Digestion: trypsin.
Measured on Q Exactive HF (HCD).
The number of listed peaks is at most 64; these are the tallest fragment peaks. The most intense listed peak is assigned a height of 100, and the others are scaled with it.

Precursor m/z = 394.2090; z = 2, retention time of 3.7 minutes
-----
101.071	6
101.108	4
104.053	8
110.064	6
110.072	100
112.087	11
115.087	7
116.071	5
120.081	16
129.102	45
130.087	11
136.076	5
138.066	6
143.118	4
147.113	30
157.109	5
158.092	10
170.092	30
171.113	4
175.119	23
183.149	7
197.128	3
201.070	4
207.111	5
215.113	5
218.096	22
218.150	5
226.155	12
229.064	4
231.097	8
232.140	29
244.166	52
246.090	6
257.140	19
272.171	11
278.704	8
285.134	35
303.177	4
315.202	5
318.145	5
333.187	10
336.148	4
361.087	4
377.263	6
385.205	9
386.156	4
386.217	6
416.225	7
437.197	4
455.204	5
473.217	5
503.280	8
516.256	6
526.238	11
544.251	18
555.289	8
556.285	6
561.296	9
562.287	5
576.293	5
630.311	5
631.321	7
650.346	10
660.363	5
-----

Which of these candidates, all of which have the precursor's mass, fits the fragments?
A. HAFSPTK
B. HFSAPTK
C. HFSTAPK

Which one? C, HFSTAPK. The counts of b and y ions that match are 2 for A, 4 for B and 8 for C.

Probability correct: 99%
Ions assigned: 147.11 y1; 244.17 y2; 315.20 y3; 503.28 y5; 650.35 y6; 285.13 b2; 473.22 b4; 544.25 b5; 129.10 y1-H2O; 130.09 y1-NH3; 226.16 y2-H2O; 455.20 b4-H2O; 526.24 b5-H2O; 257.14 a2; 516.26 a5; 385.21 precursor-H2O^2; 101.11 immonium K; 110.07 immonium H; 120.08 immonium F